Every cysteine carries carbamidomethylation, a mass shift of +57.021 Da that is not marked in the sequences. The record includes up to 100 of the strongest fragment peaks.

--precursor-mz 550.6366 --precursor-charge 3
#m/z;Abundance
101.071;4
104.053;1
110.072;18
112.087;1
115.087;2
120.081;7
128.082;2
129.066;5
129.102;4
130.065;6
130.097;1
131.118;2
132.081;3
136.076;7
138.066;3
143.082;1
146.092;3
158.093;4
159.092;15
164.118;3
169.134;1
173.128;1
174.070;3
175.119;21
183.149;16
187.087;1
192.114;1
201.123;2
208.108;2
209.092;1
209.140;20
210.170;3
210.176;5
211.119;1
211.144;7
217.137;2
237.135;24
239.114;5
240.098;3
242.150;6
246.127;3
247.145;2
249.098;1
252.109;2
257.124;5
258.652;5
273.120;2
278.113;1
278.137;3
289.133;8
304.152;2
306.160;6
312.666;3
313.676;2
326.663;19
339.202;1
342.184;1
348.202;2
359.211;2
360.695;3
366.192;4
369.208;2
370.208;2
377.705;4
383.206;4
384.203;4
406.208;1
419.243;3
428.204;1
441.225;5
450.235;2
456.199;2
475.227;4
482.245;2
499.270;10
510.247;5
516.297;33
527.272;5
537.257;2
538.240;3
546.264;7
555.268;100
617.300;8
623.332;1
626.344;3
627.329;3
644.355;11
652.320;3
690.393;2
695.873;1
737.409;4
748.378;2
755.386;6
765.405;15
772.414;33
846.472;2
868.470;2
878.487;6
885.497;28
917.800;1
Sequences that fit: {"HVFGNPLIQQPLMR": "confident"}
PTMs: none; Molecular formula: C75H120N22O18S; Precursor mass error: +0.5 ppm; Explained intensity: 75%; Backbone bonds with an ion: 12 of 13; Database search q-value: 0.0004; Species: Escherichia coli; Residues the ladder does not order: H1-V2
Peak identities:
y1: 175.12
y2: 306.16
y3: 419.24
y4: 516.30
y4^2: 258.65
y5: 644.36
y6: 772.41
y7: 885.50
b2: 237.14
b3: 384.20
b4: 441.23
b5: 555.27
b5^2: 278.14
b6: 652.32
b6^2: 326.66
b7: 765.41
b7^2: 383.21
b8: 878.49
y1-NH3: 158.09
y2-NH3: 289.13
y4-NH3: 499.27
y5-NH3: 627.33
y6-NH3: 755.39
y7-NH3: 868.47
b3-H2O: 366.19
b5-H2O: 537.26
b5-NH3: 538.24
b7-NH3: 748.38
a2: 209.14
a5: 527.27
a7: 737.41
internal PL-CO: 183.15
internal PL: 211.14
internal IQ: 242.15
internal VF: 247.15
internal QQ: 257.12
internal QPL: 339.20
internal PLM: 342.18
internal IQQ: 370.21
immonium Q: 101.07
immonium M: 104.05
immonium H: 110.07
immonium R-NH3: 112.09
immonium F: 120.08

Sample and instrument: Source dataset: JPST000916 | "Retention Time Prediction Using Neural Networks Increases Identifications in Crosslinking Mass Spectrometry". Source organism: Escherichia coli. The study develops a neural network (xiRT) to predict chromatographic retention times of crosslinked peptides and uses them to rescore crosslink identifications. Data come from a DSS-crosslinked E. coli lysate separated by SEC, SCX, hSAX and reversed-phase chromatography, and from a crosslinked Fanconi anaemia monoubiquitin ligase complex separated by SCX and reversed phase. Sample details: strain: K-12 BW25113; material: cell lysate (soluble high molecular weight proteome); treatment: crosslinked with disuccinimidyl suberate; extract: SEC fractions pooled, SCX and hSAX fractionation; fraction: SCX 18, hSAX 10. Protein digestion was performed with trypsin. Instrument | Q Exactive.